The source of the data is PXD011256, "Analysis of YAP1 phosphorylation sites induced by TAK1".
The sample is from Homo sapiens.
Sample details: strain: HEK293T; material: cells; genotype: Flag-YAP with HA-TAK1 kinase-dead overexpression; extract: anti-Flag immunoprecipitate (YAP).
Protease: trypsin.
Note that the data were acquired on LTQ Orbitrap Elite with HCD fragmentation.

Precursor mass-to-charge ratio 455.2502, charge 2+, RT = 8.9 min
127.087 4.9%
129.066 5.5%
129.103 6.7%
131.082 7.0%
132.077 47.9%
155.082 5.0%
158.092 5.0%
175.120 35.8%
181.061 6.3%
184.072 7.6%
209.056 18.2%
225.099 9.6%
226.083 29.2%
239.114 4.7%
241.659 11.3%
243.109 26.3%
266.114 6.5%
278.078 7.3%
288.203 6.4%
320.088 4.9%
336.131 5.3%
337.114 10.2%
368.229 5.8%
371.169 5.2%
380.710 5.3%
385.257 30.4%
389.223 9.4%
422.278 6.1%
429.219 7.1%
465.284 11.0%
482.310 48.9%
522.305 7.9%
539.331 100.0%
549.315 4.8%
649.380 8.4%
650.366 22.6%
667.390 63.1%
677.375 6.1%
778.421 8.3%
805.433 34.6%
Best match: NQQGPPLR, probability 0.99
Modified residues: none
Chemical formula: C38H64N14O12
Monoisotopic mass: 908.4828 Da
Share of listed intensity explained: 67%
Backbone bonds with an ion: 6 of 7
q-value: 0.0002
Species: Homo sapiens
Precursor neutral mass: 908.486 Da
Explained peaks:
127.087	int GP-28
155.082	int GP
158.092	y1-17
175.120	y1
225.099	b2-18
226.083	b2-17
241.659	y4^2+
243.109	b2
288.203	y2
368.229	y3-17
371.169	b3
385.257	y3
465.284	y4-17
482.310	y4
522.305	y5-17
539.331	y5
650.366	y6-17
667.390	y6
778.421	y7-17